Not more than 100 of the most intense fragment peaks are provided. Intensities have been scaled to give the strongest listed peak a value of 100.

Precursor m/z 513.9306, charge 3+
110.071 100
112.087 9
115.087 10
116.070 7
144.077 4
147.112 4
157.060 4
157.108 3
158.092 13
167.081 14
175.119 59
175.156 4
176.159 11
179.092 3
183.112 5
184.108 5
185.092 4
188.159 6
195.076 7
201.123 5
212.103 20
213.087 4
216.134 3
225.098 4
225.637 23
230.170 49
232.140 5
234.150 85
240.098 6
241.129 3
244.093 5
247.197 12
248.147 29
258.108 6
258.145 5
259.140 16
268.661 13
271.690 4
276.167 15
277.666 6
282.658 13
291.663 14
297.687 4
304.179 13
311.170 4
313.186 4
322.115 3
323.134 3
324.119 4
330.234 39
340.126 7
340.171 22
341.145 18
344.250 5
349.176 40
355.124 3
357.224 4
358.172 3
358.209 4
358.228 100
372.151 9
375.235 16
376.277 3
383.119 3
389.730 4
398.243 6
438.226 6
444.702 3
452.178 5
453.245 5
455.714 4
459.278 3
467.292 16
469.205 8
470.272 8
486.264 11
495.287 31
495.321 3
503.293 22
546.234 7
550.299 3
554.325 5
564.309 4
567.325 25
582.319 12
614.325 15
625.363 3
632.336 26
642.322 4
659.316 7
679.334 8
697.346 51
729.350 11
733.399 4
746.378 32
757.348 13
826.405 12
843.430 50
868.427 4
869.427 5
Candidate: [TMT6plex]-QHSDPNEQVTR
Confidence: 0.99
Next best: none
Modified residues: a TMT 6/10/11-plex tag on the N-terminus
Calculated mass: 1538.7640 Da
Precursor error: +3.9 ppm
Matched intensity: 71%
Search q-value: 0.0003
Taxon: Homo sapiens
Neutral mass: 1538.770 Da
Identified fragments:
175.119	y_1 +R
276.167	y_2 +T
375.235	y_3 +V
503.293	y_4 +Q
632.336	y_5 +E
746.378	y_6 +N
843.430	y_7 +P
358.228	b_1 +[TMT6plex]-Q
495.287	b_2 +H
248.147	b_2++
582.319	b_3 +S
291.663	b_3++
697.346	b_4 +D
349.176	b_4++
157.108	y_1-H2O
158.092	y_1-NH3
259.140	y_2-NH3
357.224	y_3-H2O
358.209	y_3-NH3
486.264	y_4-NH3
614.325	y_5-H2O
729.350	y_6-NH3
826.405	y_7-NH3
564.309	b_3-H2O
282.658	b_3-H2O++
679.334	b_4-H2O
340.171	b_4-H2O++
330.234	a_1
467.292	a_2
554.325	a_3
183.112	internal VT-H2O
184.108	internal PN-CO
185.092	internal DP-CO
201.123	internal VT
212.103	internal PN
213.087	internal DP
225.098	internal HS
240.098	internal EQ-H2O
244.093	internal NE
258.108	internal EQ
322.115	internal HSD-H2O
323.134	internal PNE-H2O
340.126	internal HSD
341.145	internal PNE
372.151	internal NEQ
469.205	internal PNEQ
110.071	imm H
112.087	imm R-NH3
230.170	intact tag

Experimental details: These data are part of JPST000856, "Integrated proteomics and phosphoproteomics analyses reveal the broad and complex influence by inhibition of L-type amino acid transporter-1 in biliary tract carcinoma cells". Sample: Homo sapiens. Sample details: strain: KKU-100; material: biliary tract cancer cells; extract: whole proteome. Enzyme used for proteolysis: trypsin. Measured on Q Exactive.